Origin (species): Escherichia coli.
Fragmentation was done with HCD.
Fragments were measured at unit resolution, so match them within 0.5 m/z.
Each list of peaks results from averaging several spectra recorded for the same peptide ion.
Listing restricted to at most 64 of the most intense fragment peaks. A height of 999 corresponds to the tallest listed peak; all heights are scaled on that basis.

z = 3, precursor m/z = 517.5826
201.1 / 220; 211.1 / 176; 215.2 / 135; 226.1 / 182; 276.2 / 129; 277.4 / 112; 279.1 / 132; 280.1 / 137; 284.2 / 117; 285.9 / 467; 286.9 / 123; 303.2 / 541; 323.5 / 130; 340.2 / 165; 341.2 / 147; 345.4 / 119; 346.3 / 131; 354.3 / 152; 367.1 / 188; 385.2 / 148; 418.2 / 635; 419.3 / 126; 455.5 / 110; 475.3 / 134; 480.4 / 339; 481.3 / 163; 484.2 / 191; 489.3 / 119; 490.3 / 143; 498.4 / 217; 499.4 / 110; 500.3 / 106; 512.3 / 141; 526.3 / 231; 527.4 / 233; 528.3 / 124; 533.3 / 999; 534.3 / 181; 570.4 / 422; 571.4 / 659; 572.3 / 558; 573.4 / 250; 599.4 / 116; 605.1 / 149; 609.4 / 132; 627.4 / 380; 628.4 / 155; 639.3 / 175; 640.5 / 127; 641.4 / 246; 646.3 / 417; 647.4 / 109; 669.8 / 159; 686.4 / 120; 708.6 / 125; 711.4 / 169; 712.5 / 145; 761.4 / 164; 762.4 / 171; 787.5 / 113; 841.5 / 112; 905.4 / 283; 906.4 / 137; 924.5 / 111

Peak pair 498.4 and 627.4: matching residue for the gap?
For a gap of 129.0, the match is glutamate (E), with residue mass 129.0.

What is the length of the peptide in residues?
Its length is 14 residues.

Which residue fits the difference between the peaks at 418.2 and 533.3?
The match is aspartate (D): gap 115.1, residue mass 115.0.

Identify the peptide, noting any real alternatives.
SPVTLEYDLDDAGR - 0.99

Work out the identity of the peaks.
215.2 (y2-NH3) | 284.2 (b3) | 303.2 (y3) | 385.2 (b4) | 418.2 (y4) | 419.3 (y4 13C) | 480.4 (b5-H2O) | 498.4 (b5) | 527.4 (y9^2) | 533.3 (y5) | 534.3 (y5 13C) | 599.4 (a6) | 609.4 (b6-H2O) | 627.4 (b6) | 646.3 (y6) | 647.4 (y6 13C) | 761.4 (y7) | 905.4 (b8) | 906.4 (b8 13C) | 924.5 (y8)

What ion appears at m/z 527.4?
The m/z 527.4 peak is y9^2, meaning the last 9 residues (EYDLDDAGR), charge 2+.

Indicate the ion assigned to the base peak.
The peak at m/z 533.3 is the ion y5, which here means the last 5 residues (DDAGR), charge 1+.